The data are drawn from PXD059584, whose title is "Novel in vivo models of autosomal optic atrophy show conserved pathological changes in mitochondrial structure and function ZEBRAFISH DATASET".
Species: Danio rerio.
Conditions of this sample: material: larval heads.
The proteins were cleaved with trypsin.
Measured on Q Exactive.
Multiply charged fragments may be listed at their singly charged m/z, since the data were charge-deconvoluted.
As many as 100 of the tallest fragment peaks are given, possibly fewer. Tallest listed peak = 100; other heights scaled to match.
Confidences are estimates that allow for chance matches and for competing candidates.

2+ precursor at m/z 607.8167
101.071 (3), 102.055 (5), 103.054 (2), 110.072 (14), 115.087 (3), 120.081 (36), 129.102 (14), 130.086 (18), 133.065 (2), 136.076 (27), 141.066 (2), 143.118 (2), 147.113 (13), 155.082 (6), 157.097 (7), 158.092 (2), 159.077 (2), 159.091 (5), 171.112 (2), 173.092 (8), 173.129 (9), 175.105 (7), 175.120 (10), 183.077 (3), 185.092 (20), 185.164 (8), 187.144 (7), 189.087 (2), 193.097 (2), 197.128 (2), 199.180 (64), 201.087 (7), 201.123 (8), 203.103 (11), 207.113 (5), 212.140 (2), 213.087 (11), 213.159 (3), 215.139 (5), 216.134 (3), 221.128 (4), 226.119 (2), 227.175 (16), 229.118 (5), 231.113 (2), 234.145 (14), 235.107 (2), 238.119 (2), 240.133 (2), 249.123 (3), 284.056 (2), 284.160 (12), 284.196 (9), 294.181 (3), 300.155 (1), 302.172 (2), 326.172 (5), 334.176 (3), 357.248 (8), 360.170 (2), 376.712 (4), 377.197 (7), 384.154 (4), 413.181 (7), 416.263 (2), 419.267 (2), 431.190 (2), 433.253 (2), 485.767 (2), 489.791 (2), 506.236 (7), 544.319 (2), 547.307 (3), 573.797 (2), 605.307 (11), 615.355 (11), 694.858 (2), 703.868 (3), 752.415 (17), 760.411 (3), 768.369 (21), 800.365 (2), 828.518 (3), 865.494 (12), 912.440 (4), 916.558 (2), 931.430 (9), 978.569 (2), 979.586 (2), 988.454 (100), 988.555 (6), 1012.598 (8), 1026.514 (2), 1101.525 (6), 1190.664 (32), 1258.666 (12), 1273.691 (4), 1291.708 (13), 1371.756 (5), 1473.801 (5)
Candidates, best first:
#1 IIGYYVEAMR (confident, 99%)
Theoretical neutral mass: 1213.6165 Da | Precursor error: +1.9 ppm | Intensity explained: 38% | Species: Danio rerio | Stretches of unproven order: A8-M9
Labelled peaks: 102.055 = E immonium, 136.076 = Y immonium, 158.092 = y(1)-NH3, 175.120 = y(1), 199.180 = a(2), 227.175 = b(2), 284.196 = b(3), 300.155 = internal VEA, 334.176 = internal IGY, 360.170 = y(3)-NH3, 377.197 = y(3), 384.154 = internal GYY, 506.236 = y(4), 605.307 = y(5), 768.369 = y(6), 931.430 = y(7), 988.454 = y(8), 1101.525 = y(9)